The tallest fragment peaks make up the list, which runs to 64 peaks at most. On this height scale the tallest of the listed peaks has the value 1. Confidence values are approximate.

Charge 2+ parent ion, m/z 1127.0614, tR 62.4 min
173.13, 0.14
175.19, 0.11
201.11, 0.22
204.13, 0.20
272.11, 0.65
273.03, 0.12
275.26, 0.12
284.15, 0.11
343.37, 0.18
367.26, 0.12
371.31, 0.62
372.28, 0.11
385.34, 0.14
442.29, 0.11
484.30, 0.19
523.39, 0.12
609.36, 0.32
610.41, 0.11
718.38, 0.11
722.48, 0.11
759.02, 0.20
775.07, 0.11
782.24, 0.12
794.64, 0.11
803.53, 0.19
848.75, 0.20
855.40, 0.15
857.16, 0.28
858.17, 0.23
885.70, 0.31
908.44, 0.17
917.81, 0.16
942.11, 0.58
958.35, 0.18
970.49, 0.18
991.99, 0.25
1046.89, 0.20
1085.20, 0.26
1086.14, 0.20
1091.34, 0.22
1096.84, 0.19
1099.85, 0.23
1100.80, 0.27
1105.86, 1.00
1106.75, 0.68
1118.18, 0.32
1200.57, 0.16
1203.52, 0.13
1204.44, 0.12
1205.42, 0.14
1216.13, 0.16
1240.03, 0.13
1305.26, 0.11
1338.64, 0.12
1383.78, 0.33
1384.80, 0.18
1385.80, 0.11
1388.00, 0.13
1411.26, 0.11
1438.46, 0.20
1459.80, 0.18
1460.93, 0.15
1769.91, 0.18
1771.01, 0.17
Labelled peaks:
204.13,y2 +GK
275.26,y3 +A
609.36,y6 +GNY
722.48,y7 +I
970.49,y9 +TM[+15.9949]
1200.57,y11 +TE
857.16,y16 2+
1769.91,y17 +G
885.70,y17 2+
942.11,y18 2+ +I
201.11,b2 +TV
272.11,b3 +A
371.31,b4 +V
484.30,b5 +I
523.39,b6-H2O
173.13,a2
1118.18,precursor-H2O 2+
372.28,b4 M+1
1771.01,y17 M+1
Leading candidate: TVAVIGPNSDVTETM[+15.9949]IGNYAGK - 0.99
Molecular formula: C96H157N25O35S
Monoisotopic mass: 2252.0995 Da
Share of listed intensity explained: 36%
Bonds covered: 11 of 21
Precursor neutral mass: 2252.108 Da
Order taken from the database: T1-V2, P7-V11, T12-E13, T14-M15, G17-Y19, G21-K22

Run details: Sample organism: Arabidopsis thaliana. Sample conditions: material: seedlings; time: 10 days old. The protein sample was treated with trypsin for digestion. MS used: Orbitrap Fusion. MS2 resolution: low (0.5 m/z tolerance).